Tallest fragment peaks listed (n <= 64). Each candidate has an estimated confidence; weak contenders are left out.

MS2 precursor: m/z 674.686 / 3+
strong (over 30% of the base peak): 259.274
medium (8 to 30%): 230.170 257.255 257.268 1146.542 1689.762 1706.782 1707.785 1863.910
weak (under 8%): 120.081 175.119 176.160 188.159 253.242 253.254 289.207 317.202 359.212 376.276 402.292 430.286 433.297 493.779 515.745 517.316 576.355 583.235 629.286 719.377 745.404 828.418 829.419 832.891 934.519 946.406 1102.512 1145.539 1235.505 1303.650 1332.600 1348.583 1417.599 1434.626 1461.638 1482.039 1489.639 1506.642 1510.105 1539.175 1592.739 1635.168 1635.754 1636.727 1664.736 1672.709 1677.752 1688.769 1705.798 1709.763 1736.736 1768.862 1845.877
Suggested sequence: (+229.16)-SLSSDTSELQFAEK(+229.16), carrying a sodium ion in place of a proton (+21.982 Da) at an undetermined site
Conf.: low, 40%
Not ruled out: nothing close
Assigned peaks: 120.081 = Imm-F; 230.170 = tag ion; 289.207 = a1; 317.202 = b1; 376.276 = y1; 402.292 = a2; 430.286 = b2; 493.779 = y6 2+; 517.316 = b3; 719.377 = b5; 745.404 = y4

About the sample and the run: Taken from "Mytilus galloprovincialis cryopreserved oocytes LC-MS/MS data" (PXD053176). Sample from Mytilus galloprovincialis. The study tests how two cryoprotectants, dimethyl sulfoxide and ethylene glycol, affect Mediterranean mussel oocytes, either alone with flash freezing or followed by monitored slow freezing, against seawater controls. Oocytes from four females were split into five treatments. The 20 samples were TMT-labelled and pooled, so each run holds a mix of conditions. Sample conditions: material: oocytes; multiplexed conditions: seawater control, DMSO 1.5 M, ethylene glycol 1.5 M, each cryoprotectant with flash freezing or monitored slow freezing; fraction: 4. Enzymatic digestion was performed using trypsin. Acquisition instrument: LTQ Orbitrap Elite.